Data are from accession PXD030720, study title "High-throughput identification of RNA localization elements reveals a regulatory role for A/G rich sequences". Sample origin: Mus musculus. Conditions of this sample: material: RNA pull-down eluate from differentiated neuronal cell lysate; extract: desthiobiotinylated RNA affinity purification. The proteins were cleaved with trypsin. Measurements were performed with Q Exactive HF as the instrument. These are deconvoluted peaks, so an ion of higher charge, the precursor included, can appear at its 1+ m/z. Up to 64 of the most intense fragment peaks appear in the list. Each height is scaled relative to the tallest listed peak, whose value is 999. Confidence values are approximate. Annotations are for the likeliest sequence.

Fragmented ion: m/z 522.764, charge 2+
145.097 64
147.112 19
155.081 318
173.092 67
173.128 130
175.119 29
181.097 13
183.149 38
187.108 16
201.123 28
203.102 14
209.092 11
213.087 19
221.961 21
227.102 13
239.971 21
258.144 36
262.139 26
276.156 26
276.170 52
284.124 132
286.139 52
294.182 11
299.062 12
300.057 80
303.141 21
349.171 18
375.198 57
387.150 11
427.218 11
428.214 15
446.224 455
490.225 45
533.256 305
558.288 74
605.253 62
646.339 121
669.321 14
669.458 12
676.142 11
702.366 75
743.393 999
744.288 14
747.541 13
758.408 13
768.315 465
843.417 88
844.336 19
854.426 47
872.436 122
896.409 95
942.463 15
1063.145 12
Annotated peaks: 147.112 = y1 +K, 262.139 = y2 +D, 349.171 = y3 +S, 446.224 = y4 +P, 533.256 = y5 +S, 646.339 = y6 +L, 743.393 = y7 +P, 872.436 = y8 +E, 173.092 = b2 +AT, 428.214 = y4-18, 854.426 = y8-18, 155.081 = b2-18, 284.124 = b3-18, 145.097 = a2, 173.128 = int(LS-28), 201.123 = int(LS), 209.092 = int(EP-18), 227.102 = int(EP), 387.150 = int(SPSD), 427.218 = int(EPLS)
Proposed peptides:
#1 ATEPLSPSDK: firm, 99%
Modified residues: none | Chemical formula: C44H73N11O18 | Theoretical neutral mass: 1043.5135 Da | Share of listed intensity explained: 65% | Bonds covered: 8 of 9 | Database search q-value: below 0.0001 | Taxon: Mus musculus | Measured neutral mass: 1043.513 Da